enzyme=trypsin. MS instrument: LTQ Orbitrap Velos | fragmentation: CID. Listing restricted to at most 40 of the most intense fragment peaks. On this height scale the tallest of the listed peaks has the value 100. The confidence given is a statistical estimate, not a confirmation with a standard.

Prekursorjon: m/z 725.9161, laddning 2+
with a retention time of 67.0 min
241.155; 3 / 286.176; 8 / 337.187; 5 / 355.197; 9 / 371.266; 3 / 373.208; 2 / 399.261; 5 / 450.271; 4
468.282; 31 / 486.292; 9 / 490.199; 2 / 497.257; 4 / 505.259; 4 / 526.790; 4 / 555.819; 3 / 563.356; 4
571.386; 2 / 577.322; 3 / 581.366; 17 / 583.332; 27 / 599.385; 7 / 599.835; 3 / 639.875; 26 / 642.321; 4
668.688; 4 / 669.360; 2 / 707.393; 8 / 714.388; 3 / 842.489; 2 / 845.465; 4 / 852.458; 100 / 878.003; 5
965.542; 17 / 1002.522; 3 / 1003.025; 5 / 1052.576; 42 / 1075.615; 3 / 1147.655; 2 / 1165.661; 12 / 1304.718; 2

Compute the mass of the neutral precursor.
The calculation (m/z − 1.00728) × 2 returns 1449.818 Da.

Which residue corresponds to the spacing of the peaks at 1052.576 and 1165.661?
The match is leucine or isoleucine (L/I): gap 113.085, residue mass 113.084.

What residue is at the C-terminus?
Lysine [K].

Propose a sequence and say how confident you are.
TAIISLPIHEASAK
Confidence: confident

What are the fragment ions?
b3	286.176
a4	371.266
b4	399.261
b5-18	468.282
b5	486.292
y5	505.259
y10^2	526.790
b6-18	581.366
y11^2	583.332
y12^2	639.875
y6	642.321
y8	852.458
y9	965.542
y10	1052.576
b10	1075.615
y11-18	1147.655
y11	1165.661
b13	1304.718

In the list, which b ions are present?
b3, b4, b5, b10 and b13.

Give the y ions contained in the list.
y5, y6, y8, y9, y10, y11 and y12.

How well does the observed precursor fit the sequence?
The error is -1.0 ppm relative to the theoretical m/z of 725.9168.

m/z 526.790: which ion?
The m/z 526.790 peak is y10^2, meaning the last 10 residues (SLPIHEASAK), charge 2+.